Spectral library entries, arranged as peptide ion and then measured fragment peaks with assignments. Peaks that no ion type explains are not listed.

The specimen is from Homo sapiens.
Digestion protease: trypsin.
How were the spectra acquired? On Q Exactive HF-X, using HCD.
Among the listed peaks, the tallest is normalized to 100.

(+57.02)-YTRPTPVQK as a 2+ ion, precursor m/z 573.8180
129.103 75 y1-H2O
130.087 39 y1-NH3
136.076 16 immonium Y
147.113 39 y1
169.134 6 internal PV-CO
193.098 46 a1
197.130 8 internal PV
257.161 32 y2-H2O
258.145 65 y2-NH3
275.173 24 y2
325.186 8 internal PVQ
329.671 6 b5-H2O(2+)
338.675 16 b5(2+)
378.197 11 b6-H2O(2+)
387.201 12 b6(2+)
461.218 6 b3-NH3
471.294 10 y4
478.246 18 b3
565.307 11 p-NH3(2+)
658.327 21 b5-H2O
659.322 5 b5-NH3
669.392 5 y6
676.344 55 b5
825.495 6 y7
844.469 100 a7
872.463 80 b7
909.524 5 y8-NH3
926.534 5 y8
972.527 24 a8
1000.526 29 b8
Estimated confidence: 0.85

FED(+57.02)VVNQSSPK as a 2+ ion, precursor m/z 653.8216
120.081 100 immonium F
129.103 23 y1-H2O
130.086 5 y1-NH3
147.113 12 y1
226.155 8 y2-H2O
243.109 10 internal NQ
244.129 29 internal D(+57.02)V-CO
244.165 32 y2
249.124 73 a2
272.125 16 internal D(+57.02)V
277.119 45 b2
284.088 12 internal ED(+57.02)-H2O
302.099 10 internal ED(+57.02)
331.198 19 y3
342.178 4 internal VNQ
371.192 5 internal D(+57.02)VV
383.155 8 internal ED(+57.02)V-H2O
400.219 4 y4-H2O
401.166 3 internal ED(+57.02)V
418.231 13 y4
431.158 4 b3-H2O
449.167 64 b3
520.238 4 a4
529.260 5 y5-NH3
546.291 8 y5
548.235 5 b4
643.301 6 y6-NH3
660.332 41 y6
742.374 4 y7-NH3
759.401 60 y7
841.437 3 y8-NH3
858.470 21 y8
1013.482 5 y9-NH3
1030.518 39 y9
1141.552 3 y10-H2O
1159.563 4 y10
Estimated confidence: 0.90

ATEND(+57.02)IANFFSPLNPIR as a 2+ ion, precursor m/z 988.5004
120.081 15 immonium F
145.098 3 a2
155.082 8 b2-H2O
173.093 7 b2
175.119 25 y1
183.150 4 internal PL-CO
200.140 4 internal LN-CO
211.145 3 internal PL
212.104 3 internal NP
213.088 4 internal TE-H2O
216.099 3 internal EN-CO
226.082 6 internal EN-H2O
228.135 5 internal LN
231.098 3 internal TE
244.093 7 internal EN
258.146 8 internal D(+57.02)I-CO
284.123 8 b3-H2O
286.140 6 internal D(+57.02)I
287.099 27 internal ND(+57.02)
325.189 6 internal PLN
327.131 3 internal TEN-H2O
333.156 3 internal ANF
345.141 4 internal TEN
357.177 4 internal D(+57.02)IA
367.244 3 y3-H2O
368.231 10 y3-NH3
385.256 58 y3
400.184 10 internal ND(+57.02)I
471.222 5 internal ND(+57.02)IA
482.272 8 y4-NH3
499.300 17 y4
517.188 7 internal TEND(+57.02)
570.215 8 b5-H2O
571.202 13 b5-NH3
588.227 27 b5
612.381 3 y5
673.315 3 a6
683.303 7 b6-H2O
684.289 8 b6-NH3
692.409 6 y6-NH3
701.308 4 b6
709.437 70 y6
754.338 3 b7-H2O
755.322 4 b7-NH3
779.441 4 y7-NH3
796.471 63 y7
869.361 3 b8-NH3
943.539 66 y8
1016.435 3 b9-NH3
1033.461 3 b9
1090.608 40 y9
1187.628 6 y10-NH3
1204.650 56 y10
1257.674 3 y11-H2O
1258.663 9 y11-NH3
1275.688 100 y11
1371.741 3 y12-NH3
1388.775 20 y12
1560.823 7 y13
1674.850 4 y14
Estimated confidence: 0.90